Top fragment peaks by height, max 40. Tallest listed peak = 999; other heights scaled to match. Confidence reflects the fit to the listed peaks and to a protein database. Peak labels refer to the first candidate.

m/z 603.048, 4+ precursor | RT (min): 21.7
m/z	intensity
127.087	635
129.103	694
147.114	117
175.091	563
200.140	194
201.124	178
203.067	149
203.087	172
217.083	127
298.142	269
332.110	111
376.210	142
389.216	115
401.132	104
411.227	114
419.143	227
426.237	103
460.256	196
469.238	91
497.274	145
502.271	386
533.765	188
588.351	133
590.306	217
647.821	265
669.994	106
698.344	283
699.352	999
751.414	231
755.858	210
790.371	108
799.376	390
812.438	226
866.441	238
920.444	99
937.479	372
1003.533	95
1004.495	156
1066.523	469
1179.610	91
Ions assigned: y(1) +K (147.11), y(3) +NQ (389.22), y(4) +A (460.26), y(5) +K (588.35), y(6) +Y (751.41), y(6)++ (376.21), y(7) +D (866.44), y(8) +A (937.48), y(9) +E (1066.52), y(9)++ (533.77), y(10) +I (1179.61), y(10)++ (590.31), y(11)++ +D (647.82), y(12)++ +T (698.34), y(13)++ +D (755.86), y(14)++ +S (799.38), y(16)++ +EI (920.44), y(18)+++ +PA (669.99), b(2) +AM (203.09), b(7) (699.35), b(8) +I (812.44), y(1)-H2O (129.10), y(14)-H2O++ (790.37), a(2) (175.09), int. AK (200.14), int. IS (201.12), int. SD (203.07), int. DT (217.08), int. PAE (298.14), int. DTD (332.11), int. PAEI (411.23), int. SDTD (419.14), int. KPAE (426.24)
Proposed peptide: AMAKPAEISDTDIEADYKANQK (99%)
Chemical formula: C102H165N27O38S
Monoisotopic mass: 2408.1530 Da
Neutral mass: 2408.163 Da
Order not shown by the fragments: A1-M2, A3-K4, P5-A6, N20-Q21

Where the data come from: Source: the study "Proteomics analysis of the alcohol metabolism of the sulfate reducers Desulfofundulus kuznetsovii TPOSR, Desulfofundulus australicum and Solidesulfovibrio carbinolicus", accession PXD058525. The sample: material: cells; genotype: wild type; treatment: electron donor: methanol; dose: 20 mM; medium: sulfate basal medium with cobalt and vitamin B12; time: mid-exponential phase. The proteins underwent trypsin digestion. Instrument: Orbitrap Exploris 480, HCD.